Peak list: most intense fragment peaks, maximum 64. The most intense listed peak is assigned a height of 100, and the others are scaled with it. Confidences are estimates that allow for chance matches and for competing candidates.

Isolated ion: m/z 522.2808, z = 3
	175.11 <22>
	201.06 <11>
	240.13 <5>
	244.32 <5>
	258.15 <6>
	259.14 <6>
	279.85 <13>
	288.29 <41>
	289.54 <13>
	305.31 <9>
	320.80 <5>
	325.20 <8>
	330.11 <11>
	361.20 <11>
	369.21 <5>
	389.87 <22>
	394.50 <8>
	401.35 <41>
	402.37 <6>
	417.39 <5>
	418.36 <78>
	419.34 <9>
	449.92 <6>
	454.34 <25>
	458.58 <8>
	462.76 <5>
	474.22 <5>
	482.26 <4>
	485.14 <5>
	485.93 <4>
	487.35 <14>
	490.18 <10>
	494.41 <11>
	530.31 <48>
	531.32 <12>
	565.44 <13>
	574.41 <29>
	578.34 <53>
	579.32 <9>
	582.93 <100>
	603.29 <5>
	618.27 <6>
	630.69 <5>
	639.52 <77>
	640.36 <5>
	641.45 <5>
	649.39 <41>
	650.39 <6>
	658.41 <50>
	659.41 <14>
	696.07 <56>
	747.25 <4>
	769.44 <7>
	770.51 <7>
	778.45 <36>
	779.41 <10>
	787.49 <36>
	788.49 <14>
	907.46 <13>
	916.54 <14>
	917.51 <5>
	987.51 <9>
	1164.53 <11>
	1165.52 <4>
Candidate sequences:
  [+304.2054]-LC[+57.0215]AEEQELLR (confident)
Modified residues: an iTRAQ 8-plex tag on the N-terminus and carbamidomethylation on C2
Chemical formula: C59[13C]7H113N18[15N]O22S
Monoisotopic mass: 1563.8233 Da
Backbone bonds with an ion: 9 of 9
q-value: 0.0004
From protein: CDC16 cell division cycle 16 homolog (S. cerevisiae) (Cdc16, Q4V884)
Position in protein: 193-202
What each peak is: 582.93 b7++, 418.36 b1+, 639.52 b8++, 696.07 b9++, 578.34 b2+, 658.41 y5+, 530.31 y4+, 401.35 y3+, 649.39 b3+, 288.29 y2+, 778.45 b4+, 787.49 y6+, 574.41 y9++, 454.34 b5++, 175.11 y1+, 389.87 b4++, 788.49 y6+ isotope, 659.41 y5+ isotope, 916.54 y7+, 565.44 y9-H2O++, 907.46 b5+, 531.32 y4+ isotope, 330.11 y5++, 494.41 y8++, 1164.53 b7+, 779.41 b4+ isotope, 579.32 b2+ isotope, 419.34 b1+ isotope, 987.51 y8+, 458.58 y7++, 325.20 b3++, 394.50 y6++, 769.44 y6-H2O+, 650.39 b3+ isotope, 449.92 y7-H2O++, 402.37 y3+ isotope, 641.45 y5-NH3+, 320.80 y5-H2O++, 917.51 y7+ isotope, 1165.52 b7+ isotope

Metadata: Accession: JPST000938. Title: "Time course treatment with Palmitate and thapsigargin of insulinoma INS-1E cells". Organism(s): Rattus rattus. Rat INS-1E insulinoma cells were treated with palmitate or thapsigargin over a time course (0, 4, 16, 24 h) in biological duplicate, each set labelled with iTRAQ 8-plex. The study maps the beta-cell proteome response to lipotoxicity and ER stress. Experimental condition: material: INS-1E insulinoma cells; strain: INS-1E. Protease used: trypsin. The instrument in this experiment was LTQ Orbitrap Velos; ions were fragmented by CID. Fragments were measured at unit resolution, so match them within 0.5 m/z.